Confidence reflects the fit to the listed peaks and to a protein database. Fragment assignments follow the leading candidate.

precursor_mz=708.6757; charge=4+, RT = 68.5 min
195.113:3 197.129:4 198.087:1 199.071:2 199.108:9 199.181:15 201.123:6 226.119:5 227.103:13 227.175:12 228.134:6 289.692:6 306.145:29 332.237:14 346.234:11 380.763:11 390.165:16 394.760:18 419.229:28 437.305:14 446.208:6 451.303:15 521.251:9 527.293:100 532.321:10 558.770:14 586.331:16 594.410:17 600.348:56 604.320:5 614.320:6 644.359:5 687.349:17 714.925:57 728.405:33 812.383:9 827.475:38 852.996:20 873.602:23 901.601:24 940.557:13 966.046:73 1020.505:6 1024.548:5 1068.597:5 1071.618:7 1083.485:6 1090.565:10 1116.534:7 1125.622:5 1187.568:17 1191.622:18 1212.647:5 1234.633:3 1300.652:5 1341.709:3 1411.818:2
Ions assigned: 714.925 y12^2 | 852.996 y14^2 | 966.046 y16^2 | 594.410 b5 | 346.234 b6^2 | 394.760 b7^2 | 901.601 b8 | 451.303 b8^2 | 1411.818 y12-NH3 | 873.602 a8 | 390.165 int(PEY)
Best hit: RKVPIPPIPEYLPPVNLIHRDVLR
P(correct): 0.90
Molecular formula: C133H219N37O31 | Precursor mass error: +1.4 ppm | Share of listed intensity explained: 31% | Protein: Developmental pluripotency-associated protein 4 (Dppa4, Q8CCG4) | Location: 67-90 | Observed mass: 2830.674 Da | Order taken from the database: R1-I5, P9-E10, Y11-L12, P13-R24

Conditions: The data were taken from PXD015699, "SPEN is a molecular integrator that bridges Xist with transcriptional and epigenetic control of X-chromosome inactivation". Derived from Mus musculus. Sample details: material: nuclear extract; extract: GFP-trap immunoprecipitate. Proteins were proteolysed with trypsin. Peptides were fragmented with HCD and the spectra were recorded on Q Exactive HF-X.